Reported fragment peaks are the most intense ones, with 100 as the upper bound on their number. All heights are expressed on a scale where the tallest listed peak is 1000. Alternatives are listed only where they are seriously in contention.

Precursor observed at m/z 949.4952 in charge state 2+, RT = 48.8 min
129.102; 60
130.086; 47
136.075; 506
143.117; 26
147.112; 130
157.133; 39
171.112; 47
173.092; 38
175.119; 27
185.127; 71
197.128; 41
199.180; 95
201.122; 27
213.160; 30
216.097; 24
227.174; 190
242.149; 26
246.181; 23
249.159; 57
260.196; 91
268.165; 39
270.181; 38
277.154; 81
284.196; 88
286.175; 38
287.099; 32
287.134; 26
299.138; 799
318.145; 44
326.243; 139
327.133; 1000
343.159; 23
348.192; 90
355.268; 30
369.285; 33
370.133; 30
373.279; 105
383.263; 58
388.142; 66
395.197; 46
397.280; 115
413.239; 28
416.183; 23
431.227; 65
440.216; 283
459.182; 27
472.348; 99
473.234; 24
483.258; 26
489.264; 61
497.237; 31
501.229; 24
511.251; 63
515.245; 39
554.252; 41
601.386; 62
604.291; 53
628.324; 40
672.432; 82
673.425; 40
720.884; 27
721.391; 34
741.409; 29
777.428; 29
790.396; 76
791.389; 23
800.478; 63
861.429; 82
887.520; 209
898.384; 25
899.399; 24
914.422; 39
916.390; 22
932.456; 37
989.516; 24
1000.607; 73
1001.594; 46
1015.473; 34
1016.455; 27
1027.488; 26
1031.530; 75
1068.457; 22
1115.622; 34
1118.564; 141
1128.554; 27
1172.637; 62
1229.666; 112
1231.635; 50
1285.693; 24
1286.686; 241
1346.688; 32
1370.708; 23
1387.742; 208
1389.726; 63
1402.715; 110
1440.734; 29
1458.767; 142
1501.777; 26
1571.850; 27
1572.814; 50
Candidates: unknown

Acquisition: The proteins had been digested by trypsin. The experiment used Q Exactive HF-X as its mass spectrometer.